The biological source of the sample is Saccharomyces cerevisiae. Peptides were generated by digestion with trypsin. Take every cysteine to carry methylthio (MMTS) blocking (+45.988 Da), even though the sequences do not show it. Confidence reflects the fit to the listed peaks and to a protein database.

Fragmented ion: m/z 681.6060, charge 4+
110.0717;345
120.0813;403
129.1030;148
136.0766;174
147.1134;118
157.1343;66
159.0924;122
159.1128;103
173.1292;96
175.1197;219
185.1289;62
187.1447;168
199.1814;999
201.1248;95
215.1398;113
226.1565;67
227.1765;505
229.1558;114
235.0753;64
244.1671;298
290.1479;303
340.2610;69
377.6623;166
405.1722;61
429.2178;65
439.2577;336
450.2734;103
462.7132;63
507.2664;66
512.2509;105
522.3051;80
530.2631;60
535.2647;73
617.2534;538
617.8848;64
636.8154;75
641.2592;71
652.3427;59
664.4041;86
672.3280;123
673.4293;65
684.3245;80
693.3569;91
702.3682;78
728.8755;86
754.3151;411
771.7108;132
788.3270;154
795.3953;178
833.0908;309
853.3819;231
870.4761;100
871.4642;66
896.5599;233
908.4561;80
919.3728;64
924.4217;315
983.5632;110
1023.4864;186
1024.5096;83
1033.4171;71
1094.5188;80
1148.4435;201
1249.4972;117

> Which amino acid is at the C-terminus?
Arginine, R.

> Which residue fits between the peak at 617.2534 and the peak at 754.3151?
The peaks are 137.0617 apart, matching histidine (H) with residue mass 137.0589.

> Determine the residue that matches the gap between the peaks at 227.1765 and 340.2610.
Measured gap 113.0845 versus residue mass 113.0841: a match to leucine or isoleucine (L/I).

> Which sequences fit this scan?
1) LIIATTRPETIFGDTAVAVHPDDDR [0.99]

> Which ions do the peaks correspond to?
110.0717,H immonium
120.0813,F immonium
157.1343,internal IA-CO
175.1197,y1
185.1289,internal IA
187.1447,internal TI-CO
199.1814,a2
215.1398,internal TI
227.1765,b2
290.1479,y2
340.2610,b3
377.6623,y6++
405.1722,y3
462.7132,y8++
512.2509,y9++
617.2534,y5
684.3245,y13++
754.3151,y6
771.7108,y21+++
795.3953,y22+++
833.0908,y23+++
853.3819,y7
924.4217,y8
1023.4864,y9
1094.5188,y10

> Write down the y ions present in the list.
y1, y2, y3, y5, y6, y7, y8, y9, y10, y13, y21, y22 and y23.